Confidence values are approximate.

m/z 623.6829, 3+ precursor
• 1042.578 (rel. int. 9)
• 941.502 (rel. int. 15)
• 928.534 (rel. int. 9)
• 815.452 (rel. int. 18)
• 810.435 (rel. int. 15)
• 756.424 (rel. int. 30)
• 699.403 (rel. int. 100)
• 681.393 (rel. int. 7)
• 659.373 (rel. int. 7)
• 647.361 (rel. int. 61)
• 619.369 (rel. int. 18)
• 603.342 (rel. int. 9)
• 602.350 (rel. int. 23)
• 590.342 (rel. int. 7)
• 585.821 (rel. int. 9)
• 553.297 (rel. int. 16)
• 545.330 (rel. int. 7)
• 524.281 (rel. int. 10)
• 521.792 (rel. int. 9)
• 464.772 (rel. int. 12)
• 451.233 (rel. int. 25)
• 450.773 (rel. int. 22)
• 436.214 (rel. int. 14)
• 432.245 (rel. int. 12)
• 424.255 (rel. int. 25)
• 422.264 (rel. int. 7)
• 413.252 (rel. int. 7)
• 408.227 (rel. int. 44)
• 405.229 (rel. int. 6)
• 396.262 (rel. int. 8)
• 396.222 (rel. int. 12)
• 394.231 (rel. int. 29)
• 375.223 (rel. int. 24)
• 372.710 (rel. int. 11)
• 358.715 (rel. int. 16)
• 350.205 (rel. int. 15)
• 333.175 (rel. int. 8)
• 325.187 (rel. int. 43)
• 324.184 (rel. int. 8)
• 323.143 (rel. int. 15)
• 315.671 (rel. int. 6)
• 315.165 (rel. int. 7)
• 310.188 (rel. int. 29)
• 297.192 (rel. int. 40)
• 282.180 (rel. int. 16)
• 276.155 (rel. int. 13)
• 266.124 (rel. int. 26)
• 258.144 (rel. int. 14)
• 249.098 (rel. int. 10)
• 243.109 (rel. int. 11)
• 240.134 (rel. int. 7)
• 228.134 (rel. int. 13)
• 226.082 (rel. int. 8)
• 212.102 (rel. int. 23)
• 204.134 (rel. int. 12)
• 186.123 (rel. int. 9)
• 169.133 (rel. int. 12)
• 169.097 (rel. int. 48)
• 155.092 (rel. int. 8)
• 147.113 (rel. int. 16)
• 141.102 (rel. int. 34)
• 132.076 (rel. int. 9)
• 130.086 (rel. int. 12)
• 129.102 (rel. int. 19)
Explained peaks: {"y1-H2O": 129.102, "y1-NH3": 130.086, "int. PA-CO": 141.102, "y1": 147.113, "int. PA": 169.097, "int. PGG": 212.102, "int. LN": 228.134, "int. NQ": 243.109, "b2-NH3": 249.098, "y2-H2O": 258.144, "b2": 266.124, "y2": 276.155, "int. PAL": 282.180, "b5-NH3++": 315.671, "b5++": 324.184, "int. PGGI": 325.187, "y7++": 350.205, "b6++": 372.710, "y3": 375.223, "int. PALN": 396.222, "y8-H2O++": 405.229, "b7++": 408.227, "int. PGGIV": 424.255, "b8++": 464.772, "b9++": 521.792, "int. PALNQ": 524.281, "y5": 545.330, "int. PGGIVE": 553.297, "b10++": 585.821, "y6": 602.350, "a5": 619.369, "b5": 647.361, "y7-H2O": 681.393, "y7": 699.403, "y8-NH3": 810.435, "b7": 815.452, "b8": 928.534, "y9": 941.502, "b9": 1042.578}
Best hit: HQK(+57.02)PVPALNQPGGIVEK
Confidence: 0.45
Close rivals: H(+57.02)QKPVPALNQPGGIVEK (confidence 0.10); (+57.02)-HQKPVPALNQPGGIVEK (confidence 0.10)
Observed mass: 1868.027 Da

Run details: Species sampled: Escherichia coli. Proteins were proteolysed with trypsin. Recorded with HCD fragmentation (instrument: Q Exactive).